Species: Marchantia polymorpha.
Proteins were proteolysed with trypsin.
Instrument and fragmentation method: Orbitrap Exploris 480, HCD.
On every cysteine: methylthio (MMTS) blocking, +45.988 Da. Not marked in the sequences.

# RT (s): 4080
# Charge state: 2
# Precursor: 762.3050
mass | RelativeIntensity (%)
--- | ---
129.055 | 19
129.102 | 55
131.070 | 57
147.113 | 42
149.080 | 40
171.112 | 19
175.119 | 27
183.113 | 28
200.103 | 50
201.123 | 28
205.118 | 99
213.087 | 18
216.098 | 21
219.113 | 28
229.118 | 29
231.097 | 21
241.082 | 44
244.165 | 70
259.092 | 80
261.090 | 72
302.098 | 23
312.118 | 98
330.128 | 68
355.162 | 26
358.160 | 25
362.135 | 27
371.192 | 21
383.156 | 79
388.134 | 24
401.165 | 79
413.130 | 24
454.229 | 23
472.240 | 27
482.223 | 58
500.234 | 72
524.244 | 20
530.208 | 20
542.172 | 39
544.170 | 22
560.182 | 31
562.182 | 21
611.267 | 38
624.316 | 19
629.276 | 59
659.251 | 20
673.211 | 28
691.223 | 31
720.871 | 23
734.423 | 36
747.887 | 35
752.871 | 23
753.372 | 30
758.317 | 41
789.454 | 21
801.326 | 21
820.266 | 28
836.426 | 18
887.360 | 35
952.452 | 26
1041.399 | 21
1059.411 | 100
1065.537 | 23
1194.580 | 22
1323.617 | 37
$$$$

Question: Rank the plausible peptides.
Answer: {"EEAAVEEEGDMEVS": 0.99}

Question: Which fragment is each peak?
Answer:
1059.411  b10
205.118  y2
312.118  b3-H2O
259.092  b2
401.165  b4
383.156  b4-H2O
500.234  b5
261.090  internal ME
330.128  b3
629.276  b6
482.223  b5-H2O
241.082  b2-H2O
758.317  b7
611.267  b6-H2O
887.360  b8
229.118  internal VE
201.123  internal VE-CO
472.240  a5
358.160  internal VEE
388.134  internal EEE
302.098  internal EGD
231.097  a2
1041.399  b10-H2O
371.192  internal EAAV
171.112  internal AV

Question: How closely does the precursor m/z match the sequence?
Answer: -1.7 ppm, based on a calculated m/z of 762.3063.

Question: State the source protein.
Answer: RRM domain-containing protein (AXG93_412s1230, A0A176VMV3), residues 593 to 606; the same sequence is also encoded elsewhere (other genes: 1).